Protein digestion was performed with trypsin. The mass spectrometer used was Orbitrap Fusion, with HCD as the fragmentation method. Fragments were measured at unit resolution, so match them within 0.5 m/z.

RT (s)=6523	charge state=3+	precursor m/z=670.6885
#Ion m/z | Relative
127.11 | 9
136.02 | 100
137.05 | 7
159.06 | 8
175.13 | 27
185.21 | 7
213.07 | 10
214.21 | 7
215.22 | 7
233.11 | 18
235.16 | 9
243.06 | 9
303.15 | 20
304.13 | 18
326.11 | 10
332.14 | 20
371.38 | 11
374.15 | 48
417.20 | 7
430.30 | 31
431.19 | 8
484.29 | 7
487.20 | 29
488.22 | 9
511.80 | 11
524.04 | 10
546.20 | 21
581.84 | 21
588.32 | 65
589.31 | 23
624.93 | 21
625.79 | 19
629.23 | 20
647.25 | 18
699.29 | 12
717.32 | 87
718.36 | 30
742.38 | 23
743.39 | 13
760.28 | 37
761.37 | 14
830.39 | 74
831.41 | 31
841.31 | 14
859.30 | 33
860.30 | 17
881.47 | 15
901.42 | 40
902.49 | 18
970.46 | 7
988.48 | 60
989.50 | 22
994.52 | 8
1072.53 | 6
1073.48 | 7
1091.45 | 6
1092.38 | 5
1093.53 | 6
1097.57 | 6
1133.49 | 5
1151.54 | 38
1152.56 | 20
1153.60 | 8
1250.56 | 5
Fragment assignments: 136.02 [imm. Y]; 175.13 [y1]; 303.15 [y2]; 332.14 [a3]; 374.15 [y3]; 430.30 [b8^2+]; 431.19 [b4]; 487.20 [y4]; 488.22 [y4 isotope]; 511.80 [b9^2+]; 546.20 [b10-18^2+]; 581.84 [b11-18^2+]; 588.32 [y5]; 589.31 [y5 isotope]; 629.23 [b6-18]; 647.25 [b6]; 699.29 [y6-18]; 717.32 [y6]; 718.36 [y6 isotope]; 742.38 [b7-18]; 743.39 [b7-18 isotope]; 760.28 [b7]; 761.37 [b7 isotope]; 830.39 [y7]; 831.41 [y7 isotope]; 841.31 [b8-18]; 859.30 [b8]; 860.30 [b8 isotope]; 901.42 [y8]; 902.49 [y8 isotope]; 970.46 [y9-18]; 988.48 [y9]; 989.50 [y9 isotope]; 1091.45 [b10-18]; 1092.38 [b10-18 isotope]; 1133.49 [y10-18]; 1151.54 [y10]; 1152.56 [y10 isotope]; 1250.56 [y11]
Interpretation: K[+43.0058]STAESIVYSALETLAQR, 0.55 / [+43.0058]-KSTAESIVYSALETLAQR, 0.25
Too few site-determining ions to place the modification firmly.